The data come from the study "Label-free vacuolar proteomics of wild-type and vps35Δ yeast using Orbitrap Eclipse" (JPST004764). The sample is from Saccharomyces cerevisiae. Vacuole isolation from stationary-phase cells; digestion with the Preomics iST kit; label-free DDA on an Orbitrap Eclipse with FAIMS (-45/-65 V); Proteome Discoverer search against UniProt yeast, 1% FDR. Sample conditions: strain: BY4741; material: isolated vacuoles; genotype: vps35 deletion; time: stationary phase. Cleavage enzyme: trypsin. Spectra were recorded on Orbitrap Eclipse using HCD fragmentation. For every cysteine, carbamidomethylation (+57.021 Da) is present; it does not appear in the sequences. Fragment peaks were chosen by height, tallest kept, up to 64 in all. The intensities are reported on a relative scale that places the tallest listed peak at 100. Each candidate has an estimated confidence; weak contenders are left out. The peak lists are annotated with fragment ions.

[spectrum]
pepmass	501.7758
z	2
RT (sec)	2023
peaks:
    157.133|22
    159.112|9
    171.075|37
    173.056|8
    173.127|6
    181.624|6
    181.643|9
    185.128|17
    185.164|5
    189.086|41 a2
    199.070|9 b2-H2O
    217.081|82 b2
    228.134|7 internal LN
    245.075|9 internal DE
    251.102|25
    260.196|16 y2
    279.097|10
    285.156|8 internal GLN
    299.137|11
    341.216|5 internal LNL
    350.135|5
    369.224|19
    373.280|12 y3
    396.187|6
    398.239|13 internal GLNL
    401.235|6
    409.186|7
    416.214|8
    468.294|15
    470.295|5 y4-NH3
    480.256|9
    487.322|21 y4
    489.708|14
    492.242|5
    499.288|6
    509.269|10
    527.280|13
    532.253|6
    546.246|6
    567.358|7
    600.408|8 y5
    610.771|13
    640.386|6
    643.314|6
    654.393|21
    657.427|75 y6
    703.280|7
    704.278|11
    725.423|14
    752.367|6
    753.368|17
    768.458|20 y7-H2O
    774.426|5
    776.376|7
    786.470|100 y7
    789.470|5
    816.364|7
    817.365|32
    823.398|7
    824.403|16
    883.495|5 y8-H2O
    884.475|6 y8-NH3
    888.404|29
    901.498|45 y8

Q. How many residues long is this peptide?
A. It contains 9 residues.

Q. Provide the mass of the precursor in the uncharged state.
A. Using (m/z − 1.00728) × 2, the mass is 1001.537 Da.

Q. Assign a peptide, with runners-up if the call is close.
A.
* TDEGLNLLK (confidence 0.99)

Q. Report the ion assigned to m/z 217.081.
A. m/z 217.081 corresponds to b2, i.e. the first 2 residues (TD), charge 1+.

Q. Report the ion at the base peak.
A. At m/z 786.470: y7, corresponding to the last 7 residues (EGLNLLK), charge 1+.

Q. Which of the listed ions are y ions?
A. y2, y3, y4, y5, y6, y7 and y8.

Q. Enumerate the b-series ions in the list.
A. b2.